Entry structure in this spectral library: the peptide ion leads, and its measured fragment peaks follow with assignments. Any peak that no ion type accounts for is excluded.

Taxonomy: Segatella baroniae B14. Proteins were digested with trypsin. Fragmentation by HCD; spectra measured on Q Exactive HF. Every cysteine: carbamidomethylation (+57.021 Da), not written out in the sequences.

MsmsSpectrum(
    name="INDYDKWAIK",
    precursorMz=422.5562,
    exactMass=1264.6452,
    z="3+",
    mz=np.array([129.103, 147.113, 130.087, 136.076, 517.314, 760.437, 519.768, 576.790, 331.235, 568.276, 260.197, 923.501, 88.040, 645.411, 462.254, 159.092, 393.141, 1038.526, 228.135, 499.305, 211.109, 508.169]),
    intensity=np.array([100, 93, 69, 60, 41, 36, 32, 32, 30, 29, 28, 27, 24, 23, 22, 14, 11, 10, 8, 8, 7, 7]),
    ann=["y1-H2O", "y1", "y1-NH3", "imm Y", "y4", "y6", "y8²⁺", "y9²⁺", "y3", "y9-NH3²⁺", "y2", "y7", "imm D", "y5", "y7²⁺", "imm W", "int(NDY)", "y8", "b2", "y4-H2O", "b2-NH3", "int(NDYD)"]
)
Match probability: 99%

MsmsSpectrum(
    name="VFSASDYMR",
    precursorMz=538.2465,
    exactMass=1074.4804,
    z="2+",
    mz=np.array([120.081, 829.350, 219.149, 469.222, 671.281, 247.144, 136.076, 742.319, 175.119, 976.421, 159.076, 316.165, 584.249, 235.108, 131.081, 811.339, 207.112, 289.132, 334.176, 406.172, 217.098, 958.409, 479.707, 812.328, 158.092, 452.196, 366.130, 306.157, 361.137, 104.053]),
    intensity=np.array([100, 81, 69, 24, 18, 18, 17, 17, 12, 11, 6, 6, 6, 5, 4, 4, 4, 4, 4, 3, 3, 3, 2, 2, 2, 2, 2, 2, 2, 2]),
    ann=["imm F", "y7", "a2", "y3", "y5", "b2", "imm Y", "y6", "y1", "y8", "int(SA)", "b3-H2O", "y4", "int(FS)", "int(SA-CO)", "y7-H2O", "int(FS-CO)", "y2-NH3", "b3", "y7-H2O²⁺", "int(FS-H2O)", "y8-H2O", "y8-H2O²⁺", "y7-NH3", "y1-NH3", "y3-NH3", "int(SDY)", "y2", "int(SASD)", "imm M"]
)
Match probability: 99%

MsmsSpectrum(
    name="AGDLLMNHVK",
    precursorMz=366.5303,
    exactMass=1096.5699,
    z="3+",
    mz=np.array([86.097, 628.323, 201.123, 741.407, 129.066, 383.150, 286.139, 101.071, 497.286, 147.113, 199.180, 229.118, 244.092, 482.217, 383.239, 252.109, 611.298, 130.086, 129.102, 84.081, 110.072, 496.234, 237.134, 371.205, 351.177, 246.181, 104.053, 173.056, 480.257, 724.383, 227.175, 854.488, 209.139, 145.061, 427.751, 329.182, 88.040, 314.665, 339.165, 357.178, 399.225, 224.113, 513.773, 342.202]),
    intensity=np.array([100, 41, 38, 25, 20, 18, 17, 17, 16, 14, 12, 11, 11, 10, 10, 9, 8, 8, 8, 8, 8, 7, 7, 7, 7, 6, 5, 5, 4, 4, 4, 3, 3, 3, 3, 3, 2, 2, 2, 2, 2, 1, 1, 1]),
    ann=["imm L/I", "y5", "int(DL-CO)", "y6", "b2", "int(MNH)", "int(GDL)", "a2", "y4", "y1", "int(LL-CO)", "int(DL)", "b3", "int(MNHV)", "y3", "int(NH)", "y5-NH3", "y1-NH3", "y1-H2O", "imm K-NH3", "imm H", "int(LMNH)", "int(HV)", "y6²⁺", "int(NHV)", "y2", "imm M", "int(GD)", "y4-NH3", "y6-NH3", "int(LL)", "y7", "int(HV-CO)", "int(GD-CO)", "y7²⁺", "a4", "imm D", "y5²⁺", "b4-H2O", "b4", "int(GDLL)", "int(NH-CO)", "y9²⁺", "int(DLL)"]
)
Match probability: 99%

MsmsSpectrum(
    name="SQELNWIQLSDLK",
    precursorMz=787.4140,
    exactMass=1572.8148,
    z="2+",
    mz=np.array([216.098, 345.140, 816.484, 1116.605, 703.399, 1002.563, 575.340, 462.256, 260.197, 1358.732, 1229.687, 686.377, 328.114, 199.072, 147.113, 414.213, 375.224, 555.240, 129.102, 458.225, 685.389, 242.150, 301.129, 758.345, 741.318, 130.086, 159.092, 339.166, 225.123, 441.198, 1341.713, 228.134, 357.175, 316.151, 428.232, 543.256, 371.191, 188.103, 258.109, 572.270, 215.139, 778.898, 327.131, 542.270, 198.087, 273.135, 854.406, 1340.718, 243.133, 201.123, 317.145, 1212.665, 735.390, 430.231, 734.898, 554.254]),
    intensity=np.array([100, 74, 59, 54, 44, 41, 35, 34, 30, 28, 27, 23, 18, 17, 16, 13, 13, 11, 11, 11, 10, 10, 9, 9, 8, 8, 7, 7, 6, 6, 6, 6, 6, 6, 5, 5, 5, 5, 5, 5, 5, 5, 5, 4, 4, 4, 4, 4, 4, 4, 3, 3, 3, 3, 3, 3]),
    ann=["b2", "b3", "y7", "y9", "y6", "y8", "y5", "y4", "y2", "y11", "y10", "y6-NH3", "b3-NH3", "b2-NH3", "y1", "int(LNW)", "y3", "b5-NH3", "y1-H2O", "b4", "y6-H2O", "int(IQ)", "int(NW)", "b6", "b6-NH3", "y1-NH3", "imm W", "int(ELN-H2O)", "int(EL-H2O)", "b4-NH3", "y11-NH3", "int(LN)", "int(ELN)", "int(LSD)", "int(WIQ)", "int(ELNW)", "int(QEL)", "a2", "int(QE)", "b5", "int(EL-CO)", "p-NH3²⁺", "b3-H2O", "int(NWIQ)", "b2-H2O", "int(NW-CO)", "b7-NH3", "y11-H2O", "int(EL)", "int(LS)", "a3", "y10-NH3", "y12-NH3²⁺", "a4", "y12-H2O²⁺", "b5-H2O"]
)
Match probability: 99%